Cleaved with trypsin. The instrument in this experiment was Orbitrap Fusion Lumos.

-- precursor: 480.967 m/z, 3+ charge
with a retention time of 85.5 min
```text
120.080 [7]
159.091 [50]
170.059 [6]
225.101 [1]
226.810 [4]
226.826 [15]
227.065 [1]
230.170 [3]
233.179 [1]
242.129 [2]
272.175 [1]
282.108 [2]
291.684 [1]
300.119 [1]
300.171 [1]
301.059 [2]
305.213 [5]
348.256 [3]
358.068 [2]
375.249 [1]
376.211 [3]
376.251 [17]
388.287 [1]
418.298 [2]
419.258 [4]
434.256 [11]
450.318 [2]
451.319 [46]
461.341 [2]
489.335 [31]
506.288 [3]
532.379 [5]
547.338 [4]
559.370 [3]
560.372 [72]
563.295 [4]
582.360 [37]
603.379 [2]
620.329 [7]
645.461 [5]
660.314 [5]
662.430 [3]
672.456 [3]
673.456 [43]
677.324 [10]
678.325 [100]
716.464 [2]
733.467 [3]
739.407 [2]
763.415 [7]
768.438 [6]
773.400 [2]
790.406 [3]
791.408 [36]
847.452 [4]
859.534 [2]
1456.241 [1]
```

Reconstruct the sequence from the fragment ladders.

Precursor m/z 480.967 at 3+ works out to 1439.879 Da neutral mass.

y series, read from the C-terminus, starting from water plus a proton (19.018):
y1 451.319: +432.301 = K(+304.21)
y2 582.360: +131.041 = M
y3 768.438: +186.078 = W
Delta mass, final y ion to intact peptide (MH+): 672.45 = residues left unassigned

Beginning at a proton (1.007), read the b ions from the N-terminus:
b1 376.251: +375.244 = A with the terminal +304.21
b2 489.335: +113.084 = L/I
b3 560.372: +71.037 = A
b4 673.456: +113.084 = L/I
b5 859.534: +186.078 = W
Last b ion to whole peptide (MH+, less water): 563.34 = a gap that could be K(+304.21) + M

Result: (tmtpro)-ALALWMK(tmtpro), 1439.882 Da (calculated). The steps do not tell L from I, so the letters chosen there are not shown by the ladders.

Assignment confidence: 0.98
Fragment matches:
159.091 → imm(W)
272.175 → LW-CO internal
291.684 → y2++
300.171 → LW internal
305.213 → intact tag
348.256 → a1+
376.211 → y3-NH3++
376.251 → b1+
451.319 → y1+
461.341 → a2+
489.335 → b2+
532.379 → a3+
560.372 → b3+
582.360 → y2+
645.461 → a4+
673.456 → b4+
768.438 → y3+
859.534 → b5+